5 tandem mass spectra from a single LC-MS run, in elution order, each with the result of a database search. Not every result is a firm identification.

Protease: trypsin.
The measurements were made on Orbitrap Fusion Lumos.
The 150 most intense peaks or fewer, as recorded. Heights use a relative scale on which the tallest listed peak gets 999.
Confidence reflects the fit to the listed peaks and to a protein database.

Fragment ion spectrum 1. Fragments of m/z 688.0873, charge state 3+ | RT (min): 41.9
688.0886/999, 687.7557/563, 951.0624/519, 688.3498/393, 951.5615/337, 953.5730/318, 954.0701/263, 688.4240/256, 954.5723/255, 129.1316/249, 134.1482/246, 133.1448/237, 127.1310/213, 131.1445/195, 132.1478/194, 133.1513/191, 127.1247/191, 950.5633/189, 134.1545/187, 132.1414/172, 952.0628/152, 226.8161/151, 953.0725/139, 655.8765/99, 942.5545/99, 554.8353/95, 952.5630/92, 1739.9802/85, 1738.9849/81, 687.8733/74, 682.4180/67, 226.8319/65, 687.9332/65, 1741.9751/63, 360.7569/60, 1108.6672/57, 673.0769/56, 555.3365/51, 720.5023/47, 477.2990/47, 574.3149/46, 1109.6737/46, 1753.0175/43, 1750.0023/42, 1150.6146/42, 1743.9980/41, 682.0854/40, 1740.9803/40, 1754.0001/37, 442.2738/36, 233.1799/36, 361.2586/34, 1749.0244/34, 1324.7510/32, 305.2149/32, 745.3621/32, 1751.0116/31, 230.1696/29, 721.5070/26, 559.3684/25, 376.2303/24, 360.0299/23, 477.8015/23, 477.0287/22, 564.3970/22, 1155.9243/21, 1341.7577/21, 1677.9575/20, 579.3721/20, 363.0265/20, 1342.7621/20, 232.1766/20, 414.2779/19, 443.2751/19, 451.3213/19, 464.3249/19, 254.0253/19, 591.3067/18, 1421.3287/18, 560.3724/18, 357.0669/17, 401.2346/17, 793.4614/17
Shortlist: not identified

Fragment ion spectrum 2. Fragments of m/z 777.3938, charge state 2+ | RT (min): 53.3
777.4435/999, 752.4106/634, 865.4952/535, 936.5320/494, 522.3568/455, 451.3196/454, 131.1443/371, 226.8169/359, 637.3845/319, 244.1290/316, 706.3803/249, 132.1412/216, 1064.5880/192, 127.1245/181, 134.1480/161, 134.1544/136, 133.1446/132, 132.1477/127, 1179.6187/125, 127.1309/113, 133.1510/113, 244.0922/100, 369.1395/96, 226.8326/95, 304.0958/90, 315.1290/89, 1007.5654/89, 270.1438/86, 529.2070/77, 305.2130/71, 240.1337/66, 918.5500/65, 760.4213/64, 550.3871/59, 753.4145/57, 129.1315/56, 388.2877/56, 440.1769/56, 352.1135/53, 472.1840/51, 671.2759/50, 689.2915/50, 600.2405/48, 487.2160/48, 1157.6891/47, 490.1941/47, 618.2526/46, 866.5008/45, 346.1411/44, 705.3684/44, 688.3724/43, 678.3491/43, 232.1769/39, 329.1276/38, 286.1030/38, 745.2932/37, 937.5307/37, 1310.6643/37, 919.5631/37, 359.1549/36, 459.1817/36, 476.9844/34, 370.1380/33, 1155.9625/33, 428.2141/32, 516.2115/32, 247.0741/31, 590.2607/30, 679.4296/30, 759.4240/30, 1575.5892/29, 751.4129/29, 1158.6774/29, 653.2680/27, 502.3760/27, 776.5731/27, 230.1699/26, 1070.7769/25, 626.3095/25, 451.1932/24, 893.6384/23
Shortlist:
1. SGVMDGAALDDAK[+304.2071] [almost certain, 99%]
Peak labels: 451.3196 [y1] | 522.3568 [y2] | 637.3845 [y3] | 752.4106 [y4] | 865.4952 [y5] | 936.5320 [y6] | 1007.5654 [y7] | 1064.5880 [y8] | 1179.6187 [y9] | 1310.6643 [y10] | 705.3684 [y11++] | 244.1290 [b3] | 490.1941 [b5] | 618.2526 [b7] | 689.2915 [b8] | 472.1840 [b5-H2O] | 529.2070 [b6-H2O] | 600.2405 [b7-H2O] | 671.2759 [b8-H2O] | 590.2607 [a7] | 244.0922 [int(DGA)] | 247.0741 [int(MD)] | 304.0958 [int(MDG)] | 315.1290 [int(DGAA)] | 346.1411 [int(VMD)] | 305.2130 [tag ion] | 127.1245 [reporter] | 127.1309 [reporter] | 129.1315 [reporter] | 131.1443 [reporter] | 132.1412 [reporter] | 132.1477 [reporter] | 133.1446 [reporter] | 133.1510 [reporter] | 134.1480 [reporter] | 134.1544 [reporter] | 753.4145 [y4 M+1] | 866.5008 [y5 M+1] | 937.5307 [y6 M+1]

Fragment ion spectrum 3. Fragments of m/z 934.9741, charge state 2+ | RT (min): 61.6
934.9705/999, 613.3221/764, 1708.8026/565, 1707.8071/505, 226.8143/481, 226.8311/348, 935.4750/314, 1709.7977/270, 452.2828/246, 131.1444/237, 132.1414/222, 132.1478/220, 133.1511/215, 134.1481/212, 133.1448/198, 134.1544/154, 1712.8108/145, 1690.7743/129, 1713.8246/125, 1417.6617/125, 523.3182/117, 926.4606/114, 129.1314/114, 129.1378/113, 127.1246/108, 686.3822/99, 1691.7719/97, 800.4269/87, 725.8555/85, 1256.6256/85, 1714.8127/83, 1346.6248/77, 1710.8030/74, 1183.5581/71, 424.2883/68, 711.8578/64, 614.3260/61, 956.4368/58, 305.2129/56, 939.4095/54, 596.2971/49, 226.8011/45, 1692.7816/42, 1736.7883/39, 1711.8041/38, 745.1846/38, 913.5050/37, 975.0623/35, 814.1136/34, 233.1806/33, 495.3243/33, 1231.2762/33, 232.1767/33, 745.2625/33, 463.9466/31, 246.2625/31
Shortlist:
1. [+304.2071]-FAYNINNN[+0.9840]GHMLR [almost certain, 99%]
Peak labels: 613.3221 [y5] | 956.4368 [y8] | 1183.5581 [y10] | 1346.6248 [y11] | 1417.6617 [y12] | 452.2828 [b1] | 523.3182 [b2] | 686.3822 [b3] | 800.4269 [b4] | 913.5050 [b5] | 1256.6256 [b8] | 725.8555 [b10++] | 596.2971 [y5-NH3] | 939.4095 [y8-NH3] | 424.2883 [a1] | 495.3243 [a2] | 926.4606 [prec-NH3++] | 934.9705 [prec++] | 305.2129 [tag ion] | 127.1246 [reporter] | 129.1314 [reporter] | 129.1378 [reporter] | 131.1444 [reporter] | 132.1414 [reporter] | 132.1478 [reporter] | 133.1448 [reporter] | 133.1511 [reporter] | 134.1481 [reporter] | 134.1544 [reporter] | 614.3260 [y5 M+1] | 935.4750 [prec++ M+1]

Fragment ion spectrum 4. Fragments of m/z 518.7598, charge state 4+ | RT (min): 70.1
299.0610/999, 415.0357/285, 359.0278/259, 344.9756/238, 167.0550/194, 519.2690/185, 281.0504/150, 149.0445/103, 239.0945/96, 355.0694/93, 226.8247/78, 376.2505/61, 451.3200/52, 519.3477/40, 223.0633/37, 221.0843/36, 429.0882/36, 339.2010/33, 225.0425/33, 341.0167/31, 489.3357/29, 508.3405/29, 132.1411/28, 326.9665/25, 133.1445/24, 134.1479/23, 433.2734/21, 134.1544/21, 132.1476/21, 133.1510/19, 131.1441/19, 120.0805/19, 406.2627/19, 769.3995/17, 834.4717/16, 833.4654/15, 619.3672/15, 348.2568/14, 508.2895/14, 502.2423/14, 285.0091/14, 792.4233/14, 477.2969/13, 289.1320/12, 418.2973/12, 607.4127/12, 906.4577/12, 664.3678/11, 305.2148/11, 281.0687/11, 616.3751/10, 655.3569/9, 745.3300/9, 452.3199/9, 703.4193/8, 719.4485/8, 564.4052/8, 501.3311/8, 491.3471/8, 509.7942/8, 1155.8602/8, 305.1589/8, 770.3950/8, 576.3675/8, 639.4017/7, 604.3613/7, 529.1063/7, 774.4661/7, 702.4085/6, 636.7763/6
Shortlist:
1. [+304.2071]-ALQEC[+57.0215]MQHNFSVFR as its M+1 isotope [more likely than not, 75%]
2. something else [less likely, 25%]
Peak labels: 508.2895 [y4] | 655.3569 [y5] | 769.3995 [y6] | 376.2505 [b1] | 489.3357 [b2] | 906.4577 [b5] | 305.1589 [y2-NH3] | 348.2568 [a1] | 120.0805 [immonium F] | 305.2148 [tag ion] | 131.1441 [reporter] | 132.1411 [reporter] | 132.1476 [reporter] | 133.1445 [reporter] | 133.1510 [reporter] | 134.1479 [reporter] | 134.1544 [reporter]

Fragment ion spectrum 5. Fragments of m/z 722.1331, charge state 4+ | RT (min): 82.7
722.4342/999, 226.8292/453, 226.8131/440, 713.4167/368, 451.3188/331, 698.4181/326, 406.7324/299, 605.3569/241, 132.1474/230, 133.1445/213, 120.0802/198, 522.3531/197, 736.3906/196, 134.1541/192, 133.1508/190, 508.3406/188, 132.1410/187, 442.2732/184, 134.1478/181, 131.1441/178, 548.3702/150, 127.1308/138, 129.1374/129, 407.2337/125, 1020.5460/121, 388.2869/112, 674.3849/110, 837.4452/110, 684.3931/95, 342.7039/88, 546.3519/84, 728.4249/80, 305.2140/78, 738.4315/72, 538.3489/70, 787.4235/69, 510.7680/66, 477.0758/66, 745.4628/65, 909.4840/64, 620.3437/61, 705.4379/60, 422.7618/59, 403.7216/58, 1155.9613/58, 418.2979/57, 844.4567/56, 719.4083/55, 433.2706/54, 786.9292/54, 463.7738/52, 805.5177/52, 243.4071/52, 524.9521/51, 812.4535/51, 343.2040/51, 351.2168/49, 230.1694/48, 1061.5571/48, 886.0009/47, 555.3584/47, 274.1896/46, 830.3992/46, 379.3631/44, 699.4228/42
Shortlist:
1. [+304.2071]-HLEQLPDLAHNVETFTMD[-18.0106]GK[+304.2071] [highly likely, 90%]
Peak labels: 451.3188 [y1] | 508.3406 [y2] | 605.3569 [y3] | 736.3906 [y4] | 837.4452 [y5] | 442.2732 [b1] | 555.3584 [b2] | 684.3931 [b3] | 342.7039 [b3++] | 812.4535 [b4] | 406.7324 [b4++] | 786.9292 [b11++] | 524.9521 [b11+++] | 120.0802 [immonium F] | 305.2140 [tag ion] | 127.1308 [reporter] | 129.1374 [reporter] | 131.1441 [reporter] | 132.1410 [reporter] | 132.1474 [reporter] | 133.1445 [reporter] | 133.1508 [reporter] | 134.1478 [reporter] | 134.1541 [reporter] | 343.2040 [b3++ M+1] | 407.2337 [b4++ M+1]